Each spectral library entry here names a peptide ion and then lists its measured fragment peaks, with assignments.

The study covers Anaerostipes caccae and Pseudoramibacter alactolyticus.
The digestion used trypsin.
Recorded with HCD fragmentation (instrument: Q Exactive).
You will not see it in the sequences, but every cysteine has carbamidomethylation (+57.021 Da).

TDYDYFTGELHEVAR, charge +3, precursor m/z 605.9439
- Mz 136.075 | intensity 100 | id immonium Y
- Mz 1011.520 | intensity 68 | id y9
- Mz 910.471 | intensity 55 | id y8
- Mz 217.081 | intensity 45 | id b2
- Mz 611.326 | intensity 42 | id y5
- Mz 279.097 | intensity 41 | id int DY
- Mz 251.102 | intensity 39 | id int DY-CO
- Mz 171.076 | intensity 36
- Mz 724.412 | intensity 31 | id y6
- Mz 189.086 | intensity 28 | id a2
- Mz 1158.589 | intensity 27 | id y10
- Mz 506.262 | intensity 24 | id y9^2
- Mz 283.144 | intensity 19 | id int YF-CO
- Mz 345.224 | intensity 18 | id y3
- Mz 579.797 | intensity 18 | id y10^2
- Mz 474.264 | intensity 17 | id y4
- Mz 129.066 | intensity 17
- Mz 455.740 | intensity 13 | id y8^2
- Mz 853.454 | intensity 12 | id y7
- Mz 896.459 | intensity 12
- Mz 394.124 | intensity 12 | id int DYD
- Mz 442.160 | intensity 12 | id int YDY
- Mz 129.101 | intensity 12
- Mz 175.118 | intensity 12 | id y1
- Mz 795.415 | intensity 10
- Mz 246.156 | intensity 10 | id y2
- Mz 718.845 | intensity 9 | id y12^2
- Mz 318.175 | intensity 8
- Mz 488.281 | intensity 8
- Mz 145.097 | intensity 8
- Mz 362.709 | intensity 8 | id y6^2
- Mz 675.342 | intensity 8
- Mz 233.092 | intensity 8
- Mz 994.484 | intensity 7 | id y9-NH3
- Mz 249.124 | intensity 7 | id int FT
- Mz 613.371 | intensity 7
- Mz 661.327 | intensity 7 | id y11^2
- Mz 841.467 | intensity 7
- Mz 800.371 | intensity 6 | id y13^2
- Mz 380.148 | intensity 6 | id b3
- Mz 362.133 | intensity 6 | id b3-H2O
- Mz 143.117 | intensity 6
- Mz 311.139 | intensity 6 | id int YF
- Mz 300.156 | intensity 6 | id int GEL
- Mz 186.086 | intensity 5
- Mz 652.323 | intensity 5 | id y11-H2O^2
- Mz 201.123 | intensity 5
- Mz 587.353 | intensity 5
- Mz 538.259 | intensity 5
- Mz 984.492 | intensity 5
- Mz 173.055 | intensity 5
- Mz 1509.292 | intensity 5
- Mz 570.790 | intensity 5 | id y10-H2O^2
- Mz 221.129 | intensity 4 | id int FT-CO
- Mz 187.108 | intensity 4
- Mz 423.215 | intensity 4
- Mz 417.170 | intensity 4
- Mz 673.306 | intensity 4
- Mz 941.998 | intensity 4
- Mz 334.138 | intensity 4
- Mz 667.309 | intensity 4
- Mz 700.443 | intensity 4
- Mz 703.761 | intensity 4
- Mz 157.133 | intensity 4
ID confidence: almost certain, 99%

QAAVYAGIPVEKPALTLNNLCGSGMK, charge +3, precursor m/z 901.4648
- Mz 353.181 | intensity 100 | id b4-NH3
- Mz 1475.732 | intensity 83 | id y14
- Mz 325.187 | intensity 67
- Mz 964.999 | intensity 64 | id y18^2
- Mz 516.245 | intensity 55 | id b5-NH3
- Mz 644.303 | intensity 48 | id b7-NH3
- Mz 587.282 | intensity 36 | id b6-NH3
- Mz 454.266 | intensity 35 | id int PVEK
- Mz 240.134 | intensity 28 | id int EK-H2O
- Mz 326.168 | intensity 27 | id int PVE
- Mz 1194.561 | intensity 19 | id y11
- Mz 980.424 | intensity 18 | id y9
- Mz 292.129 | intensity 17 | id int YAG
- Mz 197.128 | intensity 14 | id int PV
- Mz 377.218 | intensity 13
- Mz 258.144 | intensity 13 | id int EK
- Mz 488.251 | intensity 12
- Mz 735.439 | intensity 12
- Mz 1093.521 | intensity 11 | id y10
- Mz 1491.734 | intensity 11
- Mz 639.257 | intensity 11 | id y6
- Mz 1050.050 | intensity 11 | id y20^2
- Mz 1167.093 | intensity 10 | id y22^2
- Mz 972.994 | intensity 9
- Mz 1085.570 | intensity 9 | id y21^2
- Mz 1458.726 | intensity 9
- Mz 802.418 | intensity 8 | id y15^2
- Mz 254.114 | intensity 8 | id b3-NH3
- Mz 235.107 | intensity 8 | id int YA
- Mz 866.387 | intensity 8 | id y8
- Mz 1603.836 | intensity 8 | id y15
- Mz 622.355 | intensity 7 | id int PVEKPA
- Mz 1427.742 | intensity 7
- Mz 1307.642 | intensity 7 | id y12
- Mz 479.230 | intensity 7 | id y5
- Mz 949.565 | intensity 6
- Mz 1378.680 | intensity 6 | id y13
- Mz 1428.722 | intensity 6
- Mz 836.490 | intensity 6
- Mz 941.002 | intensity 6
- Mz 752.342 | intensity 6 | id y7
- Mz 956.985 | intensity 5
- Mz 866.937 | intensity 5 | id y16^2
- Mz 867.419 | intensity 5
- Mz 1929.975 | intensity 5 | id y18 13C
- Mz 955.988 | intensity 5 | id y18-H2O^2
- Mz 1493.721 | intensity 5
- Mz 335.175 | intensity 5 | id y3
- Mz 738.369 | intensity 4 | id y14^2
- Mz 964.487 | intensity 4
- Mz 207.112 | intensity 4 | id int YA-CO
- Mz 1384.706 | intensity 4
- Mz 1928.977 | intensity 4 | id y18
- Mz 603.278 | intensity 4
- Mz 405.212 | intensity 4 | id int AAVY
- Mz 996.426 | intensity 4
- Mz 1457.715 | intensity 4 | id y14-H2O
- Mz 226.118 | intensity 3
- Mz 919.499 | intensity 3
- Mz 1366.716 | intensity 3
- Mz 532.241 | intensity 3
- Mz 308.125 | intensity 3
- Mz 268.164 | intensity 3 | id int GIP
- Mz 357.212 | intensity 3 | id int VEK
ID confidence: highly likely, 90%

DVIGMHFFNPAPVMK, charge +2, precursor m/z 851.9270
- Mz 474.274 | intensity 100 | id y4
- Mz 1061.487 | intensity 74 | id b9
- Mz 278.153 | intensity 56 | id y2
- Mz 1229.579 | intensity 43 | id b11
- Mz 1050.543 | intensity 31 | id y9
- Mz 642.366 | intensity 30 | id y6
- Mz 800.374 | intensity 29 | id b7
- Mz 653.306 | intensity 29 | id b6
- Mz 1375.670 | intensity 25 | id y12
- Mz 1187.600 | intensity 23 | id y10
- Mz 215.102 | intensity 23 | id b2
- Mz 385.207 | intensity 23 | id b4
- Mz 187.107 | intensity 23 | id a2
- Mz 197.128 | intensity 22 | id int PV
- Mz 903.478 | intensity 21 | id y8
- Mz 947.438 | intensity 20 | id b8
- Mz 147.113 | intensity 19 | id y1
- Mz 756.408 | intensity 18 | id y7
- Mz 129.102 | intensity 15 | id y1-H2O
- Mz 169.133 | intensity 15 | id int PV-CO
- Mz 594.304 | intensity 14 | id y10^2
- Mz 625.310 | intensity 13 | id a6
- Mz 1425.696 | intensity 11 | id b13
- Mz 734.306 | intensity 11
- Mz 1033.501 | intensity 9
- Mz 744.873 | intensity 9 | id y13^2
- Mz 772.382 | intensity 9 | id a7
- Mz 260.143 | intensity 9 | id y2-H2O
- Mz 130.086 | intensity 9 | id y1-NH3
- Mz 328.170 | intensity 8 | id int PVM
- Mz 1158.541 | intensity 8 | id b10
- Mz 546.248 | intensity 8 | id int HFFN
- Mz 1201.576 | intensity 8 | id a11
- Mz 688.337 | intensity 8 | id y12^2
- Mz 902.402 | intensity 8
- Mz 847.391 | intensity 7
- Mz 298.175 | intensity 7
- Mz 1015.484 | intensity 7
- Mz 714.337 | intensity 7
- Mz 285.134 | intensity 6 | id int HF
- Mz 1212.577 | intensity 6
- Mz 579.778 | intensity 6 | id b10^2
- Mz 257.139 | intensity 6 | id int HF-CO
- Mz 159.091 | intensity 6
- Mz 326.128 | intensity 6 | id int GMH
- Mz 365.217 | intensity 5 | id int PAPV
- Mz 545.312 | intensity 5 | id y5
- Mz 531.249 | intensity 5 | id b9^2
- Mz 516.252 | intensity 5 | id b5
- Mz 1043.471 | intensity 5 | id b9-H2O
- Mz 377.222 | intensity 5 | id y3
- Mz 269.107 | intensity 5 | id int MH
- Mz 1044.459 | intensity 4 | id b9-NH3
- Mz 1426.717 | intensity 4
- Mz 1318.645 | intensity 4 | id y11
- Mz 738.354 | intensity 4
- Mz 456.262 | intensity 4 | id y4-H2O
- Mz 1098.513 | intensity 4
- Mz 686.346 | intensity 4
- Mz 488.256 | intensity 4 | id a5
- Mz 120.081 | intensity 4 | id immonium F
- Mz 1061.259 | intensity 4
- Mz 357.213 | intensity 3 | id a4
- Mz 919.461 | intensity 3
ID confidence: almost certain, 99%